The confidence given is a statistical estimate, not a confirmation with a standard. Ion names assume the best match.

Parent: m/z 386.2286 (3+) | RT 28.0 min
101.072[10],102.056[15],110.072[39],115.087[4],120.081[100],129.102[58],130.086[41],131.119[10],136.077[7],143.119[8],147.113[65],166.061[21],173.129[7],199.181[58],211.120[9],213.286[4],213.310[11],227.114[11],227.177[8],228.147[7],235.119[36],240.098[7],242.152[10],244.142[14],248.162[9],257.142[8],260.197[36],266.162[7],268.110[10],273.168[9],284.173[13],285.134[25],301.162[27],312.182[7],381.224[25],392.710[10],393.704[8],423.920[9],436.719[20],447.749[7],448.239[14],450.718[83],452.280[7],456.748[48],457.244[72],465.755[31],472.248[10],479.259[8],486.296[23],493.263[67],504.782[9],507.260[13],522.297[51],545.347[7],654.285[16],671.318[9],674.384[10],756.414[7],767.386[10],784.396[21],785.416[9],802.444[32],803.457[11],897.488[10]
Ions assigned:
* 147.113 = y1
* 260.197 = y2
* 545.347 = y4
* 674.384 = y5
* 802.444 = y6
* 465.755 = y7^2
* 522.297 = y8^2
* 227.177 = b2
* 897.488 = b7
* 129.102 = y1-18
* 130.086 = y1-17
* 785.416 = y6-17
* 456.748 = y7-18^2
* 457.244 = y7-17^2
* 199.181 = a2
* 101.072 = Imm-Q
* 102.056 = Imm-E
Candidates, best first:
1. LLQQEREIK [firm]
Modified residues: none | Backbone bonds with an ion: 7 of 8

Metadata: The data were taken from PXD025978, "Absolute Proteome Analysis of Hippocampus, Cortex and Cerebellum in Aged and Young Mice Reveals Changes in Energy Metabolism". The sample originates from Mus musculus. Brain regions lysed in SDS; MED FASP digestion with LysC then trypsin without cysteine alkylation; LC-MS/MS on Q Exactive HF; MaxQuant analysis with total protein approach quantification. Enzyme: trypsin. MS2 spectra: HCD, acquired on Q Exactive HF.